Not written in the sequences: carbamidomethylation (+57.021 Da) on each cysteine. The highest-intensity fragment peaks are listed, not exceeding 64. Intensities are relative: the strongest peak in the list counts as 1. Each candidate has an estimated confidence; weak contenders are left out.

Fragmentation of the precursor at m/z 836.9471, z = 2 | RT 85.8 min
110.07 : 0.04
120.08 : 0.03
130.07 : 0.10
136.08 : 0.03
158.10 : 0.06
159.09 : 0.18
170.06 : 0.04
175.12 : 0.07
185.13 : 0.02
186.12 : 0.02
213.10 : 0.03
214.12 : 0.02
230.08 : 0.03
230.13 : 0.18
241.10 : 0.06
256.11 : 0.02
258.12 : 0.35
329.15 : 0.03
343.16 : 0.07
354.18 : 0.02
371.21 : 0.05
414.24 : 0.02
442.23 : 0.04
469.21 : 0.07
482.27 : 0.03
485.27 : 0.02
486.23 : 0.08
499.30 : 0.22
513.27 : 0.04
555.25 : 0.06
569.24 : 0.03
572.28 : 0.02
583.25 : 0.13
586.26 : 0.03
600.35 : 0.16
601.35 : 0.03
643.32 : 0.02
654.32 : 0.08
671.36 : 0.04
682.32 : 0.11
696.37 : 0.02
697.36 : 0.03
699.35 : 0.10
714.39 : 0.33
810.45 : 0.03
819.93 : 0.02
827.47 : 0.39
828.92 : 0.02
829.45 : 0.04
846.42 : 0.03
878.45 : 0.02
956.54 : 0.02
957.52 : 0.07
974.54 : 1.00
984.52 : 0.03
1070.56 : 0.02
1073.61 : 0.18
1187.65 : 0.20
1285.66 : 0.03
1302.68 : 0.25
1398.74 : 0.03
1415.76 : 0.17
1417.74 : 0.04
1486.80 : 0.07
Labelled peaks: 974.54 y8, 827.47 y7, 258.12 b2, 714.39 y6, 1302.68 y11, 499.30 y4, 1187.65 y10, 1073.61 y9, 159.09 immonium W, 230.13 a2, 1415.76 y12, 583.25 b5-NH3, 682.32 b6-NH3, 699.35 b6, 486.23 b4, 343.16 internal LDN, 1486.80 y13, 175.12 y1, 957.52 y8-NH3, 371.21 b3, 442.23 internal LDNV, 1285.66 y11-NH3, 120.08 immonium F, 810.45 y7-NH3, 697.36 y6-NH3, 329.15 internal DNV, 846.42 b7, 482.27 y4-NH3, 1398.74 y12-NH3, 230.08 internal DN, 414.24 y7 2+, 696.37 y6-H2O, 186.12 internal NV-CO, 214.12 internal NV, 185.13 internal AL, 956.54 y8-H2O
Sequence: WALDNVFLNTPNLR
Match confidence: 99%
Monoisotopic mass: 1671.8733 Da | Precursor error: +3.8 ppm | Explained intensity: 80% | Backbone bonds with an ion: 10 of 13 | Neutral mass: 1671.880 Da | Residues whose order the peaks leave open: N9-T10, P11-L13

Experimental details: The material is from Rattus norvegicus. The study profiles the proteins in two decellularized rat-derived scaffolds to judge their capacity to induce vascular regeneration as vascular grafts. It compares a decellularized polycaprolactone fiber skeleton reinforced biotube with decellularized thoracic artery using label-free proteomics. Sample conditions: material: decellularized polycaprolactone fiber reinforced biotube. The proteins underwent trypsin digestion. Instrument and fragmentation method: Orbitrap Fusion, HCD.